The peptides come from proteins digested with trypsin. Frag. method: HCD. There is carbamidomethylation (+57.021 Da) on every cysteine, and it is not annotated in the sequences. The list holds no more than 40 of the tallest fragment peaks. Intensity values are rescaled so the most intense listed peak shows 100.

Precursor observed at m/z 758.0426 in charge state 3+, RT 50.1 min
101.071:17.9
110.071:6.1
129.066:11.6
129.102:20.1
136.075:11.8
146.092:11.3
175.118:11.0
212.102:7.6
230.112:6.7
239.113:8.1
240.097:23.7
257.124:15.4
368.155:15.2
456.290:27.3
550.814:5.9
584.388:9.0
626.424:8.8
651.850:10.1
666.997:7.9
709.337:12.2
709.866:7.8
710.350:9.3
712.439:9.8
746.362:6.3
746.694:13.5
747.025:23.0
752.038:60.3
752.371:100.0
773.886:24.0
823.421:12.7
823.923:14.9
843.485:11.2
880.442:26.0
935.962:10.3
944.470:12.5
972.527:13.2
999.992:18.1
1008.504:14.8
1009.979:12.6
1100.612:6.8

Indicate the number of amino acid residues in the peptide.
Number of residues: 19.

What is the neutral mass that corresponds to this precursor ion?
2271.106 Da. Working: subtract the proton mass 1.00728 from the m/z, then multiply by 3.

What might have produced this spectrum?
{"QQQQNVEDAMKEMQKPLAR": "firm"}

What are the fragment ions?
a1: 101.071
y1: 175.118
b2-H2O: 239.113
b2-NH3: 240.097
b2: 257.124
b3-NH3: 368.155
y4: 456.290
y9^2+: 550.814
y5: 584.388
y11^2+: 651.850
y6: 712.439
precursor-H2O^3+: 752.038
precursor-NH3^3+: 752.371
y13^2+: 773.886
y14^2+: 823.421
y14^2+ isotope: 823.923
y7: 843.485
y15^2+: 880.442
y16-NH3^2+: 935.962
y16^2+: 944.470
y8: 972.527
y17-NH3^2+: 999.992
y17^2+: 1008.504
y9: 1100.612

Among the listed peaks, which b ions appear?
b2.